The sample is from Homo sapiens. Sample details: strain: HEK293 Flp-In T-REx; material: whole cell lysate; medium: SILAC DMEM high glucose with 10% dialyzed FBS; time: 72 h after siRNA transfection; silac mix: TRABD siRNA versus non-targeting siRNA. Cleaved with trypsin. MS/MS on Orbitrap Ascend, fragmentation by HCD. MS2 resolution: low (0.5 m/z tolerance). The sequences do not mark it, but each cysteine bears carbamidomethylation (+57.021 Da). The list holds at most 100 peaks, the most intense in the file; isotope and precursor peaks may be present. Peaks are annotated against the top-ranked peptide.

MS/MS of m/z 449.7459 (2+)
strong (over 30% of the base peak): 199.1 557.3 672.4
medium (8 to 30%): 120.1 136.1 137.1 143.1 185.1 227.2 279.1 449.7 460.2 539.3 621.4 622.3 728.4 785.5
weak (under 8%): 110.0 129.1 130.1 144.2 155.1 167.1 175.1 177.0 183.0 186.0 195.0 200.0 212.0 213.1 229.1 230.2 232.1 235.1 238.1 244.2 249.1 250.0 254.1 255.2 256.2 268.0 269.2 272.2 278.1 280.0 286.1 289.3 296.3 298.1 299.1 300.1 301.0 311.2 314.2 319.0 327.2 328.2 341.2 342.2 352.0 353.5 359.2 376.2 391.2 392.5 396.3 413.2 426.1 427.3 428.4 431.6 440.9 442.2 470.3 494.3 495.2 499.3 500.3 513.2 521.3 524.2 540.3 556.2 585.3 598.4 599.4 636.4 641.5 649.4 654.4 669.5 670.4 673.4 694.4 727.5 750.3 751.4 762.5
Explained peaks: y1 185.1, y2 272.2, y3 359.2, y4 460.2, y5 557.3, y5++ 279.1, y6 672.4, y7 785.5, b2 227.2, y3-H2O 341.2, y4-H2O 442.2, y5-H2O 539.3, a2 199.1, y6 isotope 673.4
ID: LLDPTSSR[Label:13C(6)15N(4)]
ID confidence: confident
Chemical formula: C31[13C]6H65N7[15N]4O14
Calculated mass: 897.4795 Da
Mass error: -2.5 ppm
Matched intensity: 41%
Cleavages seen: 7 of 7
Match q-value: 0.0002
Source protein: Mannosyl-oligosaccharide glucosidase (MOGS, Q13724)
Location: 701-708
Observed mass: 897.477 Da